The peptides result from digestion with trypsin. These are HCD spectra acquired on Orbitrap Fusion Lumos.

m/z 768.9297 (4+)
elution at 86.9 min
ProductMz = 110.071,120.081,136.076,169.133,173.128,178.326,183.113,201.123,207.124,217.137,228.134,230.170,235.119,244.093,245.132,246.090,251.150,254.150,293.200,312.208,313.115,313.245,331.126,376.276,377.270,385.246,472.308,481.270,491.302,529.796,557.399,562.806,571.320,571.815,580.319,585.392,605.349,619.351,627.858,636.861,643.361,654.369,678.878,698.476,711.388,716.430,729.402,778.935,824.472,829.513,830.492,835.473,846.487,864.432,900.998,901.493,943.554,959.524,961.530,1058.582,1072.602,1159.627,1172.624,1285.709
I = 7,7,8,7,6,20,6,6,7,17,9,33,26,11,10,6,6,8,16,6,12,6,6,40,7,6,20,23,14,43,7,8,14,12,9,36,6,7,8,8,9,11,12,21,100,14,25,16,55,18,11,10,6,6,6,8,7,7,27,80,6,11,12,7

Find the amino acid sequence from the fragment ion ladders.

The precursor has m/z 768.9297 and charge 4+, which gives a neutral mass of 3071.690 Da.

y ladder, starting at 19.018 for water plus a proton, read from the C-terminus:
y1 376.276: +357.258 = K(+229.16)
y2 491.302: +115.026 = D
y3 654.369: +163.067 = Y
y4 711.388: +57.019 = G
y5 824.472: +113.084 = L/I
y6 961.530: +137.058 = H
y7 1058.582: +97.052 = P
y8 1172.624: +114.042 = N
y9 1285.709: +113.085 = L/I
Intact peptide (MH+) less the final y ion: 1786.99 = a stretch of undetermined residues

The b ions, taken from the N-terminus, build up from a proton (1.007):
b2 228.134: +227.127 = a gap, perhaps A + R, or L/I + N, or Q + V
b3 585.392: +357.258 = K(+229.16)
b4 698.476: +113.084 = L/I
b5 829.513: +131.037 = M
b6 943.554: +114.041 = N
b7 1072.602: +129.048 = E
b8 1159.627: +87.025 = S

From b 1159.627, y 1285.709 and the neutral mass: 628.37 = a stretch of undetermined residues

Sequence with mass gaps: (227.127 Da)K(+229.16)LMNES(628.37 Da)LNPHLGYDK(+229.16). L stands for leucine or isoleucine, which have the same mass.

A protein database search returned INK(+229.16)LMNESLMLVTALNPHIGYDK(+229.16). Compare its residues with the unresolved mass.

- IN: calculated 227.127, observed 227.127
- LMLVTA: calculated 628.362, observed 628.37
Calculated mass 3071.692 Da; observed 3071.690 Da.

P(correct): 99%
Peak labels: 110.071 [Imm-H] | 136.076 [Imm-Y] | 173.128 [internal SL-CO] | 183.113 [internal SL-H2O] | 201.123 [internal SL] | 207.124 [internal PH-CO] | 217.137 [internal LM-CO] | 228.134 [b2] | 230.170 [cleaved tag] | 235.119 [internal PH] | 244.093 [internal NE] | 245.132 [internal LM] | 246.090 [internal MN] | 251.150 [internal HI] | 293.200 [b3 2+] | 313.115 [internal NES-H2O] | 331.126 [internal NES] | 376.276 [y1] | 385.246 [internal LVTA] | 472.308 [internal NK(+229.16)] | 481.270 [y6 2+] | 491.302 [y2] | 529.796 [y7 2+] | 557.399 [a3] | 571.320 [b8-H2O 2+] | 580.319 [b8 2+] | 585.392 [b3] | 627.858 [b9-H2O 2+] | 636.861 [b9 2+] | 643.361 [y9 2+] | 654.369 [y3] | 678.878 [y10 2+] | 698.476 [b4] | 711.388 [y4] | 716.430 [internal NK(+229.16)LM] | 729.402 [y11 2+] | 778.935 [y12 2+] | 824.472 [y5] | 829.513 [b5] | 835.473 [y13 2+] | 900.998 [y14 2+] | 901.493 [y14 2+ M+1] | 943.554 [b6] | 961.530 [y6] | 1058.582 [y7] | 1072.602 [b7] | 1159.627 [b8] | 1172.624 [y8] | 1285.709 [y9]